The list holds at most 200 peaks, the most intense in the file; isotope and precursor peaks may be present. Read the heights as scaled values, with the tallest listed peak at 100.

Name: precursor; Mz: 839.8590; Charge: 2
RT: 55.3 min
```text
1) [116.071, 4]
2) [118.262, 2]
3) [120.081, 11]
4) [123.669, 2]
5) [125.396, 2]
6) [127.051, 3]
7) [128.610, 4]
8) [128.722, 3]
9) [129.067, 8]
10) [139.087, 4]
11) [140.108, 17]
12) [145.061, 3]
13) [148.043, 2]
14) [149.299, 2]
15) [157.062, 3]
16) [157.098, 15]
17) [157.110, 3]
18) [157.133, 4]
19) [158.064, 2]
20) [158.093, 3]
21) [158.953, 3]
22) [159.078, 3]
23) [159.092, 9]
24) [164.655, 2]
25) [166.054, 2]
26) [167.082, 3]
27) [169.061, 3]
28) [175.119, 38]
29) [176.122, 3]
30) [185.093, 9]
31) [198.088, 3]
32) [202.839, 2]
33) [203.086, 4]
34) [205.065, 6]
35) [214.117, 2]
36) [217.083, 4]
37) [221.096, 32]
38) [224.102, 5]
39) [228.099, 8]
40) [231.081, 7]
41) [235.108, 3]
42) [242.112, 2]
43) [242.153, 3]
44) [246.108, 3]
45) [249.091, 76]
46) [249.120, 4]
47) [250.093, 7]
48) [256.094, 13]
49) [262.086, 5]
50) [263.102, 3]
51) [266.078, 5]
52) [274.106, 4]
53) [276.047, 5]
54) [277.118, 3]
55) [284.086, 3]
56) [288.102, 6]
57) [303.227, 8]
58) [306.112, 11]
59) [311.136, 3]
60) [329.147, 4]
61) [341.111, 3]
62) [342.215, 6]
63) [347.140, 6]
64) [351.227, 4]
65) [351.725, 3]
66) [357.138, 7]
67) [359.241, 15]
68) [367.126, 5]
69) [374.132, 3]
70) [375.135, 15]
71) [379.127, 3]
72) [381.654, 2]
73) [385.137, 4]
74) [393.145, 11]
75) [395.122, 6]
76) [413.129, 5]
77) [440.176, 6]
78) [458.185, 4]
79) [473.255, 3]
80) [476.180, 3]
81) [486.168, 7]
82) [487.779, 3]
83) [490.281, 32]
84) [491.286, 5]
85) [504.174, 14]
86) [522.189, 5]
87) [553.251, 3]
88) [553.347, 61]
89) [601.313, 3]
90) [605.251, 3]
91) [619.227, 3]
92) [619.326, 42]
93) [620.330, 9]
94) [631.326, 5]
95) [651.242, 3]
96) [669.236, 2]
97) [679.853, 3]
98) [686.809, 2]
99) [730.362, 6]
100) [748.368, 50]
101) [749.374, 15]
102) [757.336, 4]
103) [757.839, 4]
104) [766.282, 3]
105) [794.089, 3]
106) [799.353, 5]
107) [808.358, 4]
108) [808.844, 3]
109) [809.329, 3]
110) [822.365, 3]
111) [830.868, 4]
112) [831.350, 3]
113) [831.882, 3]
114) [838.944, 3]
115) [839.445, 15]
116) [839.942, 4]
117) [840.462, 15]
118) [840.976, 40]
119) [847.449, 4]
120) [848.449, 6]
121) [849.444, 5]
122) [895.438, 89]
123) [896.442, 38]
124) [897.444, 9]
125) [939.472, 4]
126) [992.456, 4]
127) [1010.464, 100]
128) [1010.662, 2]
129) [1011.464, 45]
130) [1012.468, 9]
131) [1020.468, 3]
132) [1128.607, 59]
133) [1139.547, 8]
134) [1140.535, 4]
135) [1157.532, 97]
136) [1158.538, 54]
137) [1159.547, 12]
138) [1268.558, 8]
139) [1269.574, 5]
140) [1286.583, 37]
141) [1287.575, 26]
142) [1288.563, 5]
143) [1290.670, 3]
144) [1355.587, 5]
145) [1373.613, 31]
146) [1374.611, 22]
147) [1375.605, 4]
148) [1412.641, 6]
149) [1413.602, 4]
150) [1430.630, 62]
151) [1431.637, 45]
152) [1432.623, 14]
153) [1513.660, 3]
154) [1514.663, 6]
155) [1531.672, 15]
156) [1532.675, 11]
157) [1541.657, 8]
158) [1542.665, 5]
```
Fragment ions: 1010.464 (y7); 1157.532 (y8); 895.438 (y6); 249.091 (b2); 1430.630 (y11); 1158.538 (y8 M+1); 748.368 (y5); 1011.464 (y7 M+1); 1431.637 (y11 M+1); 619.326 (y4); 175.119 (y1); 896.442 (y6 M+1); 1286.583 (y9); 221.096 (a2); 490.281 (y3); 1373.613 (y10); 1374.611 (y10 M+1); 749.374 (y5 M+1); 1531.672 (y12); 375.135 (b4-18); 359.241 (y2); 504.174 (b5-18); 256.094 (int. GSE-18); 1159.547 (y8 M+2); 1532.675 (y12 M+1); 393.145 (b4); 306.112 (b3); 120.081 (imm. F); 620.330 (y4 M+1); 1012.468 (y7 M+2); 185.093 (b2-64); 897.444 (y6 M+2); 228.099 (int. TGS-18); 1268.558 (y9-18); 231.081 (b2-18); 250.093 (b2 M+1); 342.215 (y2-17); 1514.663 (y12-17); 288.102 (b3-18); 730.362 (y5-18); 522.189 (b5); 1355.587 (y10-18); 491.286 (y3 M+1); 757.839 (y12-18(2+) M+1); 1375.605 (y10 M+2); 217.083 (int. SE); 1413.602 (y11-17); 274.106 (int. GSE); 757.336 (y12-18(2+)); 329.147 (b4-64); 992.456 (y7-18); 145.061 (int. GS); 1513.660 (y12-18); 831.350 (precursor-17(2+)); 651.242 (b6-18); 277.118 (int. EF); 235.108 (int. FD-28); 158.093 (y1-17); 176.122 (y1 M+1); 473.255 (y3-17); 246.108 (int. TGS); 157.110 (y1-18); 263.102 (int. FD); 127.051 (int. GS-18); 159.078 (int. TG); 601.313 (y4-18); 242.112 (b3-64)
First choice: M(ox)TGSEFDFEEMK(prop)R
Conf.: very likely
Mods: oxidation on M1 and propionylation on K12
Precursor mass error: +1.2 ppm
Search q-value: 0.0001
Organism: Homo sapiens

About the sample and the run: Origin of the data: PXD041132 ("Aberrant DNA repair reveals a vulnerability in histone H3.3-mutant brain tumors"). The sample derives from Homo sapiens. Conditions of this sample: strain: U2OS; material: cells (histone gel bands from total extract). Digestion enzyme: trypsin. Peptides were fragmented with HCD and the spectra were recorded on Q Exactive HF.